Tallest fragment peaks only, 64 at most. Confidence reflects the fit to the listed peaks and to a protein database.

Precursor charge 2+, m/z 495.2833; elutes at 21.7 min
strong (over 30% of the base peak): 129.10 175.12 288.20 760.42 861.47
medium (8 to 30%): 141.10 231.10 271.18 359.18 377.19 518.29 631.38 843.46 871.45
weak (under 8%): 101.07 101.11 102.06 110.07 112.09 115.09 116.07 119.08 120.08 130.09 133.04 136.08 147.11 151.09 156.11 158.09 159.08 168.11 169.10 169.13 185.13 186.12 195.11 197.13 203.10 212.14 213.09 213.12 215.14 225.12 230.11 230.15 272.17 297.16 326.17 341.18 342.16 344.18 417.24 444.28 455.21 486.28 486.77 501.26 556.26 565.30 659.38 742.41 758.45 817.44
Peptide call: KTEITELR (prob. 99%)
Mods: none; Monoisotopic mass: 988.5553 Da; Error: -3.3 ppm; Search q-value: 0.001; Protein match: Keratin, type I cytoskeletal 13 (KRT13, P13646); Taxon: Homo sapiens; Specificity: one end was not made by the enzyme; Residues the ladder does not order: none
Fragment matches:
a1 101.11
E immonium 102.06
R-NH3 immonium 112.09
y1-NH3 158.09
y1 175.12
internal IT-H2O 197.13
internal TE-CO 203.10
b2-H2O 212.14
internal TE-H2O 213.09
b2-NH3 213.12
internal IT 215.14
b2 230.15
internal TE 231.10
y2-NH3 271.18
y2 288.20
internal TEI-H2O 326.17
b3-NH3 342.16
internal TEI 344.18
y3 417.24
precursor-H2O++ 486.28
precursor-NH3++ 486.77
y4-NH3 501.26
y4 518.29
y5 631.38
y6-H2O 742.41
y6 760.42
y7-H2O 843.46
y7 861.47

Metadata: The study covers Mycobacterium tuberculosis and Homo sapiens. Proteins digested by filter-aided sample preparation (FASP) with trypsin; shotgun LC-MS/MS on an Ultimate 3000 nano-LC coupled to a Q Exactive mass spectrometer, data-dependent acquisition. Recorded for this sample: extract: FASP tryptic digest. Proteolysis was carried out with trypsin. How were the spectra acquired? On Q Exactive, using HCD.